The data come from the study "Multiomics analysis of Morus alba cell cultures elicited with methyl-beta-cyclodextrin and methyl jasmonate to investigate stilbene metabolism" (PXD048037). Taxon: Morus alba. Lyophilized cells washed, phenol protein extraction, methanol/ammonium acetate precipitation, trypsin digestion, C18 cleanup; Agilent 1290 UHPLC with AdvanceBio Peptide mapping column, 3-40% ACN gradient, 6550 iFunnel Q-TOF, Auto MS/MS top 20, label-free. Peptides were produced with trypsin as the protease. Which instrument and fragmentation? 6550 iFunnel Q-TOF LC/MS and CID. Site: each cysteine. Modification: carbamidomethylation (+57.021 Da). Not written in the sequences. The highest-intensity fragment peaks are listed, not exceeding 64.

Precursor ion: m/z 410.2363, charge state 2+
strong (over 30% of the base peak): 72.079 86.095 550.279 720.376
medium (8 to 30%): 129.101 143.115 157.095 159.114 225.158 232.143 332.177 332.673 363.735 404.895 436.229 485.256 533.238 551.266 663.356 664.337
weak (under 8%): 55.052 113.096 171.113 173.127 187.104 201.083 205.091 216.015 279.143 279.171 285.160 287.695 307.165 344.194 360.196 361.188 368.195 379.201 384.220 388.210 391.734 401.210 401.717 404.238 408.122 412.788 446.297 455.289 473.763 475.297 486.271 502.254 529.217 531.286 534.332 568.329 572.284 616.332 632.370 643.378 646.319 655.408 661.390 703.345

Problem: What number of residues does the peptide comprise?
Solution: 7 residues in total.

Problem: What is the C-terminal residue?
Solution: Arginine, symbol R.

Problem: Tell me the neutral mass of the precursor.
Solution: Neutral mass = 2 × (m/z − 1.00728) = 818.458 Da.

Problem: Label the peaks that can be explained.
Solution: y3 at 379.20 | y5 at 663.36 | y5²⁺ at 332.18 | y6 at 720.38 | b2 at 157.10 | y5-NH3 at 646.32 | y6-NH3 at 703.35 | a2 at 129.10 | prec-NH3²⁺ at 401.72 | immonium V at 72.08

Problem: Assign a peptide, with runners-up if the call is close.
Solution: VGQRFGR, probable, 90%

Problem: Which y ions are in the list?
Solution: y3, y5 and y6.

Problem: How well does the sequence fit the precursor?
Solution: Since the calculated m/z is 410.2328, the error works out to +8.4 ppm.